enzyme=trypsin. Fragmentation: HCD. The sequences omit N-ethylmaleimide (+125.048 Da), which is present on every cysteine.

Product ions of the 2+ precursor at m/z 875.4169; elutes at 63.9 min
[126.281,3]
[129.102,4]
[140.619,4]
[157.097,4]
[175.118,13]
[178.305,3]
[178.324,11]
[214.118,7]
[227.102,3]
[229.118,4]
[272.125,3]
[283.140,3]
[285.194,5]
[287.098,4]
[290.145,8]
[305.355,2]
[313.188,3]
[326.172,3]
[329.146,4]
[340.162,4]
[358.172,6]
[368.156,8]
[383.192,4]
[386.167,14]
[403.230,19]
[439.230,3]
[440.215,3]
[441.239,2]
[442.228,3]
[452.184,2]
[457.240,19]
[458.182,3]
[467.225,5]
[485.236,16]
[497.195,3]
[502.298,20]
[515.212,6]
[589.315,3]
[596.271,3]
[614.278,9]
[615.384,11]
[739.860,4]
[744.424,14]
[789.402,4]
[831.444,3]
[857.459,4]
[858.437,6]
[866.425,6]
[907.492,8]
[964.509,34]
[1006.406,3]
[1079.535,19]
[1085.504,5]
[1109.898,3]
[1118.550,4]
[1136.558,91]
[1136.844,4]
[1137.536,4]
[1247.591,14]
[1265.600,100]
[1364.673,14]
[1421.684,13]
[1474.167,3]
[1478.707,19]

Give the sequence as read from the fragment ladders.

The precursor has m/z 875.4169 and charge 2+, which gives a neutral mass of 1748.819 Da.

y ladder, starting at 19.018 for water plus a proton, read from the C-terminus:
y1 175.118: +156.100 = R
y2 290.145: +115.027 = D
y3 403.230: +113.085 = L/I
y4 502.298: +99.068 = V
y5 615.384: +113.086 = L/I
y6 744.424: +129.040 = E
y7 907.492: +163.068 = Y
y8 964.509: +57.017 = G
y9 1079.535: +115.026 = D
y10 1136.558: +57.023 = G
y11 1265.600: +129.042 = E
y12 1364.673: +99.073 = V
y13 1421.684: +57.011 = G
y14 1478.707: +57.023 = G
From the last y ion to the intact peptide (MH+): 271.12 = maybe D + R; order not shown

The b series is read from the N-terminus and starts from a proton (1.007):
b? 272.125: +271.118 = maybe D + R; order not shown
b? 329.146: +57.021 = G
b? 386.167: +57.021 = G
b? 485.236: +99.069 = V
b? 614.278: +129.042 = E
b? 1006.406: +392.128 = a gap, left open

From these steps alone: [gap 271.118]GGVEGDGYELVLDR. L = Leu or Ile.

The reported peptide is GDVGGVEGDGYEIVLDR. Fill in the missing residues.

271.118 = GDV (calculated 271.117)
Whole peptide: calculated 1748.822 Da, measured 1748.819.

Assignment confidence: 99%
Annotation:
m/z 1265.600: y11+
m/z 1136.558: y10+
m/z 964.509: y8+
m/z 502.298: y4+
m/z 1079.535: y9+
m/z 1478.707: y14+
m/z 403.230: y3+
m/z 457.240: a6+
m/z 485.236: b6+
m/z 386.167: b5+
m/z 1364.673: y12+
m/z 744.424: y6+
m/z 1247.591: y11-H2O+
m/z 175.118: y1+
m/z 1421.684: y13+
m/z 615.384: y5+
m/z 614.278: b7+
m/z 290.145: y2+
m/z 907.492: y7+
m/z 368.156: b5-H2O+
m/z 214.118: int. VGG
m/z 358.172: a5+
m/z 467.225: b6-H2O+
m/z 1118.550: y10-H2O+
m/z 739.860: y14++
m/z 229.118: int. VE
m/z 329.146: b4+
m/z 157.097: int. VG
m/z 789.402: y15++
m/z 129.102: int. VG-CO
m/z 313.188: int. VGGV
m/z 1006.406: b11+
m/z 272.125: b3+
m/z 596.271: b7-H2O+